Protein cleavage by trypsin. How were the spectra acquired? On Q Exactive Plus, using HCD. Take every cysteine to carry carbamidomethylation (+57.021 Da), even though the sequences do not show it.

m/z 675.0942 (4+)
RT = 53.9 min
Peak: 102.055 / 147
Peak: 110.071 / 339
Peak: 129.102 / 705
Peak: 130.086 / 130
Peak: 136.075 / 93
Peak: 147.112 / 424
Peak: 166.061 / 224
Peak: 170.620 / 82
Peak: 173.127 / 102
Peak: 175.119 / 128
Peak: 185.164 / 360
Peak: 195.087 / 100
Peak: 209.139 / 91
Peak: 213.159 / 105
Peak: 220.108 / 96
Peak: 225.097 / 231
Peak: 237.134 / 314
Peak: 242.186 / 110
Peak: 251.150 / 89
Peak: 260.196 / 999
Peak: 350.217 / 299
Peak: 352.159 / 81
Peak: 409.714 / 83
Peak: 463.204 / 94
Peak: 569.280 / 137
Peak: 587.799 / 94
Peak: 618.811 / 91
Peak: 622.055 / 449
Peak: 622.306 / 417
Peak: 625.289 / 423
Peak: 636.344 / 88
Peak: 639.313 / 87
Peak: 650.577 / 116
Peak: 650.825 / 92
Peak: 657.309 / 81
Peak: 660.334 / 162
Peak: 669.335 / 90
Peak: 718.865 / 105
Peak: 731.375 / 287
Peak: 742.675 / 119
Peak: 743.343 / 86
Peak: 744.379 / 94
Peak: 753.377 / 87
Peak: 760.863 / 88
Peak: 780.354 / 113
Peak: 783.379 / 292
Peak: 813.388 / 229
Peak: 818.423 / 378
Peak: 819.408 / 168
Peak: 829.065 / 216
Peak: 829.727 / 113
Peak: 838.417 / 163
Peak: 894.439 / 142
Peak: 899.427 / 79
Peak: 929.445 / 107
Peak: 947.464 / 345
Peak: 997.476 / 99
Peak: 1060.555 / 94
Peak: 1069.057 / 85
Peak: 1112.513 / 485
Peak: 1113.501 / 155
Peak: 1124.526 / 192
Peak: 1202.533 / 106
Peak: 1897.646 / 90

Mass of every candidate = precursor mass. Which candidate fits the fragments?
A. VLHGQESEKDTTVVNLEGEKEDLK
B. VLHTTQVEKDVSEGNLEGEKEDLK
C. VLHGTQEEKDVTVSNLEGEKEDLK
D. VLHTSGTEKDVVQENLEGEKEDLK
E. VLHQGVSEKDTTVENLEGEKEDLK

The answer is VLHGTQEEKDVTVSNLEGEKEDLK, option C. Matched fragment ions of the b and y series: 13 for A, 13 for B, 21 for C, 13 for D and 13 for E.

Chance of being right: 0.99
Annotated peaks: {"102.055": "Imm-E", "110.071": "Imm-H", "129.102": "y1-18", "130.086": "y1-17", "147.112": "y1", "185.164": "a2", "195.087": "int. HG", "213.159": "b2", "242.186": "y2-18", "251.150": "int. LH", "260.196": "y2", "350.217": "b3", "409.714": "y7^2", "569.280": "b10^2", "587.799": "y10^2", "618.811": "b11^2", "622.055": "y22^4", "622.306": "y11-18^2", "636.344": "b6", "660.334": "b12-18^2", "669.335": "b12^2", "718.865": "b13^2", "731.375": "y13^2", "744.379": "y6-17", "753.377": "b14-18^2", "783.379": "y21^3", "813.388": "b22^3", "818.423": "y7", "819.408": "b15^2", "829.065": "y22^3", "838.417": "y15^2", "894.439": "b8", "929.445": "y8-18", "947.464": "y8", "1060.555": "y9"}